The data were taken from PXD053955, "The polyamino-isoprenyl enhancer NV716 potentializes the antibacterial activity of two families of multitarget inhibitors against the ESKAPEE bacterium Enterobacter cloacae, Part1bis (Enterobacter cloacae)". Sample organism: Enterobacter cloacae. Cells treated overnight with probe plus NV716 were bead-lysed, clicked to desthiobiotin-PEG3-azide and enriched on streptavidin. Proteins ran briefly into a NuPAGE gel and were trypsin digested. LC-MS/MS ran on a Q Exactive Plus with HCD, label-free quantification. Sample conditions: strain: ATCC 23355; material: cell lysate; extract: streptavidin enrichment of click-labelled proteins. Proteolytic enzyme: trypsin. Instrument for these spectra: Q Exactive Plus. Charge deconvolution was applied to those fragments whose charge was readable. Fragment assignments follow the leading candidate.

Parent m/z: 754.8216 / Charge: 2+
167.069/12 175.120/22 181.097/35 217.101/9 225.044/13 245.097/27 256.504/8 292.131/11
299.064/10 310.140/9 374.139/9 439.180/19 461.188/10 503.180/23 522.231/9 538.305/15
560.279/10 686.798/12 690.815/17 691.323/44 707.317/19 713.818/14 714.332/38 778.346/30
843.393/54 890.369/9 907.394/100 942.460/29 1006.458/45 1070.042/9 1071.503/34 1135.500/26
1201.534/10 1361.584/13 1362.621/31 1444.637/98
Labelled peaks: y1 +R 175.120 | y4 +EQQ 560.279 | y5 +M(+15.99) 707.317 | y6 +A 778.346 | y7 +E 907.394 | y8 +V 1006.458 | y9 +E 1135.500 | y11 +PE 1361.584 | b2 +M(+15.99)P 245.097 | b3 +E 374.139 | b4 +E 503.180 | y7-CH4SO 843.393 | y7-NH3 890.369 | y8-CH4SO 942.460 | y9-CH4SO 1071.503 | b2-CH4SO 181.097 | b3-CH4SO 310.140 | b4-CH4SO 439.180 | a2 217.101
Best match: M(+15.99)PEEVEAM(+15.99)EQQR
Estimated confidence: 99%
Modified residues: oxidation on M1 and oxidation on M8; Elemental formula: C59H97N17O25S2; Theoretical neutral mass: 1507.6283 Da; Matched intensity: 59%; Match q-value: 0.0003; Species: Enterobacter cloacae; Neutral mass: 1507.629 Da